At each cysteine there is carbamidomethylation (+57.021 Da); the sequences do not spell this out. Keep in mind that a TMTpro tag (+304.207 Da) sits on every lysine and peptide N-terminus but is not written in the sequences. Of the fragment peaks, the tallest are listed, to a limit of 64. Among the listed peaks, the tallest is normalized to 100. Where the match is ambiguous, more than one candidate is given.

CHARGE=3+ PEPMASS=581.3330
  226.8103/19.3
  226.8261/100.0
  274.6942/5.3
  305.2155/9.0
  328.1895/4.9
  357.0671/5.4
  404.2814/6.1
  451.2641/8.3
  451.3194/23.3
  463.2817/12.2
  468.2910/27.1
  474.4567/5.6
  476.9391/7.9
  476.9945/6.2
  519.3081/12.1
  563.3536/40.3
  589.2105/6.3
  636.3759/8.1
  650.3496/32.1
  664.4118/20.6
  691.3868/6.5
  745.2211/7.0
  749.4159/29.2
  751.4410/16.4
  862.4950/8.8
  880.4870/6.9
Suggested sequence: VDMVLESPVPPVR, probability 0.99
Formula: C72[13C]7H133N17[15N]2O22S | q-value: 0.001 | Protein's organism: Bdellovibrio bacteriovorus
Fragment assignments: intact tag = 305.2155, b1 = 404.2814, y4-NH3 = 451.2641, y4 = 468.2910, b2 = 519.3081, b3 = 650.3496, y6 = 664.4118, b4 = 749.4159, y7 = 751.4410, b5 = 862.4950, y8 = 880.4870

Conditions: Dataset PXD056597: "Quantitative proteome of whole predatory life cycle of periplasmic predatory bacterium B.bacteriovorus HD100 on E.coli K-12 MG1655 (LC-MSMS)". The sample comes from Bdellovibrio bacteriovorus HD100. Sample details: strain: HD100 and K-12 MG1655; material: cell pellet; genotype: wild type; medium: Ca/HEPES buffer. Digestion of the proteins employed trypsin. Acquisition was done on Orbitrap Fusion Lumos.